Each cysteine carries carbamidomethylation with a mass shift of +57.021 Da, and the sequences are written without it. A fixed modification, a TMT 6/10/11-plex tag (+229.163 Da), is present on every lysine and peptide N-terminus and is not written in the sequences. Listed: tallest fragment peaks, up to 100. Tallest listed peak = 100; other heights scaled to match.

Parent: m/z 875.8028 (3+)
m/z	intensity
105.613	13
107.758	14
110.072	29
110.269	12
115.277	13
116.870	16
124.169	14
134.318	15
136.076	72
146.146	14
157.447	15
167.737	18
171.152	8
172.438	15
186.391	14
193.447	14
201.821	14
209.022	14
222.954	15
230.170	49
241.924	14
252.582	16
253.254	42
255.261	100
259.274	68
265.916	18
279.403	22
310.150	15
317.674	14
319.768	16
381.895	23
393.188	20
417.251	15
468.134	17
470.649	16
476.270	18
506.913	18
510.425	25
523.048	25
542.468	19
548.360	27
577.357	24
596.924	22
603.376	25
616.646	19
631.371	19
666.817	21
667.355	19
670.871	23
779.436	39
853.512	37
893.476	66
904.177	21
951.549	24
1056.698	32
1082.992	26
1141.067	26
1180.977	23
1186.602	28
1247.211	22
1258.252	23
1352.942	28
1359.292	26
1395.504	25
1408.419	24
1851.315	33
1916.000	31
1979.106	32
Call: LFSMANYENVINFPAHTAK [0.90]
Modifications: only the fixed ones; Formula: C115[13C]8H187N27[15N]2O32S; Theoretical neutral mass: 2624.3827 Da; Share of listed intensity explained: 20%; Protein's organism: Mytilus galloprovincialis; Precursor neutral mass: 2624.387 Da; Residues whose order the peaks leave open: L1-S3, M4-A5, Y7-F13, P14-H16, T17-K19
Matched peaks: y3 548.360 | y6 853.512 | b3 577.357 | b5 779.436 | b6 893.476 | immonium H 110.072 | immonium Y 136.076 | cleaved tag 230.170

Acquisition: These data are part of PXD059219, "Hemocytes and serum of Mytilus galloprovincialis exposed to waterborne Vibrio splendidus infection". The sample is from Mytilus galloprovincialis. Mediterranean mussels were challenged with waterborne Vibrio splendidus for 24 hours and hemolymph proteomes were compared with unchallenged controls. Hemocytes and serum were analysed separately, each as a TMT 10-plex of 5 control and 5 infected pools, fractionated into 8 high-pH fractions. Recorded for this sample: run type: fraction series; material: hemocytes; tmt mix: 5 control and 5 Vibrio splendidus infected pools; fraction: high pH fraction 8. The protease here was trypsin. Recorded on LTQ Orbitrap Elite.